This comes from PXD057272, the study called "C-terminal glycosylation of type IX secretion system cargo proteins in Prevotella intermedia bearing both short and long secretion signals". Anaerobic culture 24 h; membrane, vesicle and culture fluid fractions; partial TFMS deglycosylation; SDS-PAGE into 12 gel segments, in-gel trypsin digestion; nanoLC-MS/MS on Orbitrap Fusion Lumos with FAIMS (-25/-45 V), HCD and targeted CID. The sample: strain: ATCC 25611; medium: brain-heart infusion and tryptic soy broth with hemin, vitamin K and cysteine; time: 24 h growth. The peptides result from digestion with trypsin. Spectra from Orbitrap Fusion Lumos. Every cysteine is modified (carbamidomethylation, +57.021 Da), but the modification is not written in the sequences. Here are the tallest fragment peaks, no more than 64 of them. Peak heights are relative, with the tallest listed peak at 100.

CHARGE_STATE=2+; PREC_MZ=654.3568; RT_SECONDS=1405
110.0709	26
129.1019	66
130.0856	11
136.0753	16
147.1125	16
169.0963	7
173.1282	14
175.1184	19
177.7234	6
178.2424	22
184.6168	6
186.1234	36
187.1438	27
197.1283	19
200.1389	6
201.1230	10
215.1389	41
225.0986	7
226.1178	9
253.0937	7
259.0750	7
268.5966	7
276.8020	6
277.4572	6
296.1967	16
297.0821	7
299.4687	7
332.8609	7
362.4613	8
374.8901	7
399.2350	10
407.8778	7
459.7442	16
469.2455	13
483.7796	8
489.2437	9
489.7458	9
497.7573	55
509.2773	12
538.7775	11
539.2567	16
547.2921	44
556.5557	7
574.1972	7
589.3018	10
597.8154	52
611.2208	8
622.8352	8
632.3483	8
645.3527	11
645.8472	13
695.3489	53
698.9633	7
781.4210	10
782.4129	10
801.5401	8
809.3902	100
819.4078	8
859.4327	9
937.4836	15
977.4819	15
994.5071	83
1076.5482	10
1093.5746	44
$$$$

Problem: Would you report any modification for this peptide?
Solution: No.

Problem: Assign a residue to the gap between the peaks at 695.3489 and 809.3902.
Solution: Gap: 114.0413 | Match: asparagine (N) | Residue mass: 114.0429

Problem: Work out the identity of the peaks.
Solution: 175.1184 -> y1, 539.2567 -> y4, 695.3489 -> y6, 809.3902 -> y7, 937.4836 -> y8, 469.2455 -> y8^2, 994.5071 -> y9, 497.7573 -> y9^2, 1093.5746 -> y10, 547.2921 -> y10^2, 597.8154 -> y11^2, 215.1389 -> b2, 977.4819 -> y9-NH3, 489.2437 -> y9-NH3^2, 1076.5482 -> y10-NH3, 538.7775 -> y10-NH3^2, 589.3018 -> y11-NH3^2, 197.1283 -> b2-H2O, 296.1967 -> b3-H2O, 187.1438 -> a2, 645.3527 -> parent-H2O^2, 645.8472 -> parent-NH3^2, 173.1282 -> int. TV-CO, 186.1234 -> int. GK, 201.1230 -> int. TV, 399.2350 -> int. VGKN, 136.0753 -> Y immonium, 489.7458 -> y9-NH3^2 13C

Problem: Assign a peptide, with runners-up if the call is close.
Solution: ITVGKNGVNSYR (confidence 0.99)

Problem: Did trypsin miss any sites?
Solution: Uncut after K5; total 1.